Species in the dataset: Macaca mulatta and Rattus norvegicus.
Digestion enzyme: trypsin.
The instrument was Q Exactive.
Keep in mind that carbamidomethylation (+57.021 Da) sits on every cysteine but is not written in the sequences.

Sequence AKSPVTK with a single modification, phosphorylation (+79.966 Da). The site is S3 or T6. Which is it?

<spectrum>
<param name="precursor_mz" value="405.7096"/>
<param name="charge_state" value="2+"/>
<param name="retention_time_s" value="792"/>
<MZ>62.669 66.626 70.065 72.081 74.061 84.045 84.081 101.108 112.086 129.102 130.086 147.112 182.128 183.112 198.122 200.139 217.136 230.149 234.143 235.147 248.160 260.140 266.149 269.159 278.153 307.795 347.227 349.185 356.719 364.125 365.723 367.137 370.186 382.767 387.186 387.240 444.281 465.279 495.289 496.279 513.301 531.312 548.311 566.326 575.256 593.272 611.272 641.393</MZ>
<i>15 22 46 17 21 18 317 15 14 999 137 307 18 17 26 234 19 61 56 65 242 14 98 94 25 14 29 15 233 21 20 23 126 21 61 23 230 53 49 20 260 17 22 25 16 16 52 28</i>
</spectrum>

The signal assigned to y(2) at 248.160, y(3) at 347.227 and y(4) at 444.281 is compatible with S3 and not with T6. Site: S3. Peptide: AKS[Phospho]PVTK.

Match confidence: 0.99
Peak labels: 147.112 = y(1) | 248.160 = y(2) | 347.227 = y(3) | 444.281 = y(4) | 611.272 = y(5) | 370.186 = y(6)++ | 200.139 = b(2) | 367.137 = b(3) | 129.102 = y(1)-H2O | 130.086 = y(1)-NH3 | 230.149 = y(2)-H2O | 513.301 = y(5)-H3PO4 | 593.272 = y(5)-H2O | 641.393 = y(6)-H3PO4 | 182.128 = b(2)-H2O | 183.112 = b(2)-NH3 | 269.159 = b(3)-H3PO4 | 465.279 = b(5)-H3PO4 | 566.326 = b(6)-H3PO4 | 356.719 = parent-H3PO4++ | 364.125 = internal-S[Phospho]PV | 70.065 = Imm-P | 72.081 = Imm-V | 74.061 = Imm-T | 84.081 = Imm-K-NH3 | 101.108 = Imm-K